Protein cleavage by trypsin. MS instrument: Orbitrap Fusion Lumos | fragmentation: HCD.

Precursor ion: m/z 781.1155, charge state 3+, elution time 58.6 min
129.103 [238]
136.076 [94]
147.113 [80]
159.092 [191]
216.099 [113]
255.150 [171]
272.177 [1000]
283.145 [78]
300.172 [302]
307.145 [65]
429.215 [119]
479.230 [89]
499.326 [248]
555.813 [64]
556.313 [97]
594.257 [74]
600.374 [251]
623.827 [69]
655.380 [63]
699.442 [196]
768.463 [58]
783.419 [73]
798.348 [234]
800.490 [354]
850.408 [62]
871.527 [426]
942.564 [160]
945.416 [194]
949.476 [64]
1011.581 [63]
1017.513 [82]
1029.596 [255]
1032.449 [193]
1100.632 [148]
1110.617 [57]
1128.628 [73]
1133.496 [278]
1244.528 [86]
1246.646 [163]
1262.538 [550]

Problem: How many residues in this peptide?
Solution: Length: 25 residues.

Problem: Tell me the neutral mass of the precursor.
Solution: Result 2340.325 Da; calc: (m/z − 1.00728) × 3.

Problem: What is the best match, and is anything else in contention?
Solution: VKVGDGVIATSTLASAATVTPALAK
Confidence: confident

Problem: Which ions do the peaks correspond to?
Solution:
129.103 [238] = y1-H2O
136.076 [94] = ?
147.113 [80] = y1
159.092 [191] = ?
216.099 [113] = ?
255.150 [171] = ?
272.177 [1000] = ?
283.145 [78] = ?
300.172 [302] = ?
307.145 [65] = ?
429.215 [119] = ?
479.230 [89] = ?
499.326 [248] = y5
555.813 [64] = b12-H2O^2+
556.313 [97] = b6
594.257 [74] = ?
600.374 [251] = y6
623.827 [69] = ?
655.380 [63] = b7
699.442 [196] = y7
768.463 [58] = b8
783.419 [73] = ?
798.348 [234] = ?
800.490 [354] = y8
850.408 [62] = ?
871.527 [426] = y9
942.564 [160] = y10
945.416 [194] = ?
949.476 [64] = ?
1011.581 [63] = y11-H2O
1017.513 [82] = ?
1029.596 [255] = y11
1032.449 [193] = ?
1100.632 [148] = y12
1110.617 [57] = b12-H2O
1128.628 [73] = b12
1133.496 [278] = ?
1244.528 [86] = ?
1246.646 [163] = ?
1262.538 [550] = ?
Likely also present: WIETSFGFDTAC[Carbamidomethyl]K/2 at m/z 781.35, with b2 300.172, y2 307.145, b3 429.215, y4 479.230, y5 594.257, y7 798.348, y8 945.416, y9 1032.449, y10 1133.496, y11 1262.538